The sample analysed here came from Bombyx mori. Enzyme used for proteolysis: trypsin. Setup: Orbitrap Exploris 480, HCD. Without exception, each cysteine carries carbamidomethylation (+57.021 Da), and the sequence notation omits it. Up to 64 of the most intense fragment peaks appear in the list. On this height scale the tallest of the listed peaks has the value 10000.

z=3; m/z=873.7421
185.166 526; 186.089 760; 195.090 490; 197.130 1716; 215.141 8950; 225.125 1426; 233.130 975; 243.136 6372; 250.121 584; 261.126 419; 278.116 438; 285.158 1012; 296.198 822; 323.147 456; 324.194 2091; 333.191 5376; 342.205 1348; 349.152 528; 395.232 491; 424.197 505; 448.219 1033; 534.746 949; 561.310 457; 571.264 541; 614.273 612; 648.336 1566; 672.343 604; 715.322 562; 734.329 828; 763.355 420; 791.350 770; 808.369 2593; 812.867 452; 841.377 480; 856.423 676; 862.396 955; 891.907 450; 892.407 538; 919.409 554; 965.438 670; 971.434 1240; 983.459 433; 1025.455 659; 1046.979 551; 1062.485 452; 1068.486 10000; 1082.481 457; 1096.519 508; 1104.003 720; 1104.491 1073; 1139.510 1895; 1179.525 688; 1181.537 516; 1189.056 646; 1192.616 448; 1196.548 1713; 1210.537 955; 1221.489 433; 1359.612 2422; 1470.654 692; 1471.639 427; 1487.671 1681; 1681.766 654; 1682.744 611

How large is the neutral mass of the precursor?
A neutral mass of 2618.204 Da follows from (m/z − 1.00728) × 3.

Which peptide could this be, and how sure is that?
#1 ELVANYFTGHQYQPYCSIDGTR 0.99

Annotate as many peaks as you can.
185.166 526 n/a; 186.089 760 internal AN; 195.090 490 internal GH; 197.130 1716 n/a; 215.141 8950 a2; 225.125 1426 b2-H2O; 233.130 975 internal PY-CO; 243.136 6372 b2; 250.121 584 internal NY-CO; 261.126 419 internal PY; 278.116 438 internal NY; 285.158 1012 internal VAN; 296.198 822 n/a; 323.147 456 internal GHQ; 324.194 2091 b3-H2O; 333.191 5376 y3; 342.205 1348 b3; 349.152 528 internal ANY; 395.232 491 b4-H2O; 424.197 505 internal TGHQ; 448.219 1033 y4; 534.746 949 y9++; 561.310 457 n/a; 571.264 541 n/a; 614.273 612 n/a; 648.336 1566 y6; 672.343 604 b6-H2O; 715.322 562 n/a; 734.329 828 n/a; 763.355 420 n/a; 791.350 770 n/a; 808.369 2593 y7; 812.867 452 y13++; 841.377 480 y14++; 856.423 676 n/a; 862.396 955 n/a; 891.907 450 y15++; 892.407 538 y15++ 13C; 919.409 554 n/a; 965.438 670 y16++; 971.434 1240 y8; 983.459 433 n/a; 1025.455 659 n/a; 1046.979 551 y17++; 1062.485 452 n/a; 1068.486 10000 y9; 1082.481 457 n/a; 1096.519 508 n/a; 1104.003 720 y18++; 1104.491 1073 n/a; 1139.510 1895 y19++; 1179.525 688 y10-NH3; 1181.537 516 n/a; 1189.056 646 y20++; 1192.616 448 n/a; 1196.548 1713 y10; 1210.537 955 n/a; 1221.489 433 n/a; 1359.612 2422 y11; 1470.654 692 y12-NH3; 1471.639 427 n/a; 1487.671 1681 y12; 1681.766 654 y14; 1682.744 611 n/a

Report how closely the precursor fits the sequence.
From the calculated m/z, 873.7359, an error of +7.1 ppm follows.

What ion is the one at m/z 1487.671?
m/z: 1487.671 | Ion: y12 | Description: the last 12 residues (QYQPYCSIDGTR), charge 1+